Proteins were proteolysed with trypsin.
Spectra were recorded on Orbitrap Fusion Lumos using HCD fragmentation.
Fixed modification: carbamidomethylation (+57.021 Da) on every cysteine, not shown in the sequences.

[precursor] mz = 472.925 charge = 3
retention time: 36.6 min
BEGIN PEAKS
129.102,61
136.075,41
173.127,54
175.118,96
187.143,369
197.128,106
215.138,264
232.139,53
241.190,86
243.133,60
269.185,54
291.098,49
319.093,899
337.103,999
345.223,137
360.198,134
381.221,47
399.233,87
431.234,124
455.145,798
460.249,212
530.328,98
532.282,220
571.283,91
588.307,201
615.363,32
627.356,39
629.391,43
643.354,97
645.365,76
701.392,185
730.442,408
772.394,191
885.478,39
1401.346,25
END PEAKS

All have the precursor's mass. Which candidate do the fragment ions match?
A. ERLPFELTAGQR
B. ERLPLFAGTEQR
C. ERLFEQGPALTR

Answer: A
The counts of b and y ions that match are 9 for A, 2 for B and 2 for C.

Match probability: 99%
Peak annotations: 175.118 [y1]; 360.198 [y3]; 381.221 [b3-H2O]; 399.233 [b3]; 431.234 [y4]; 532.282 [y5]; 615.363 [a5]; 627.356 [y6-H2O]; 643.354 [b5]; 645.365 [y6]; 772.394 [b6]; 885.478 [b7]